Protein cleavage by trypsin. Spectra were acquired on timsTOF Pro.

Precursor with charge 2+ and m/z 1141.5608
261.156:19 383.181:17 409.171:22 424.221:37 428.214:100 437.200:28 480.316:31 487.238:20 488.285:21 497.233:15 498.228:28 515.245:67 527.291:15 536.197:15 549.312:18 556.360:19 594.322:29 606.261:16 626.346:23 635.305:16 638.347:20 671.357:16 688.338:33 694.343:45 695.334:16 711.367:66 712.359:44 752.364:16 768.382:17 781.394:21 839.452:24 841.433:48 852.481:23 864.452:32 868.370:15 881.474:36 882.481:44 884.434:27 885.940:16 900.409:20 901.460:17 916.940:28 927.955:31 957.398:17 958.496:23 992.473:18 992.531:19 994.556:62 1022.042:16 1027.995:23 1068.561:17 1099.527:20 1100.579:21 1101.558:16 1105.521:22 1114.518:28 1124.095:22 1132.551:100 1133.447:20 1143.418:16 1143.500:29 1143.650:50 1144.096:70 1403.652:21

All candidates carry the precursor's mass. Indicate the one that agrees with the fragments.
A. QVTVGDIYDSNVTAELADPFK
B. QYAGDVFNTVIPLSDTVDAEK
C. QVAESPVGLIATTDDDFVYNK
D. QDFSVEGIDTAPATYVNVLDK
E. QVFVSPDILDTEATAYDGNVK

C
Ion types: b and y; matched: 2 for A, 1 for B, 13 for C, 0 for D and 2 for E.

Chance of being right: 0.99
Matched peaks:
precursor-H2O 2+	1132.551
b4	428.214
b5	515.245
b7	711.367
b10	994.556
b7-NH3	694.343
y3	424.221
b9	881.474
b9-NH3	864.452
y17 2+	927.955
int. PVGLI	480.316
b5-NH3	498.228
y16 2+	884.434
y19 2+	1027.995
y7	900.409
y2	261.156
y18 2+	992.473
b8	768.382
b5-H2O	497.233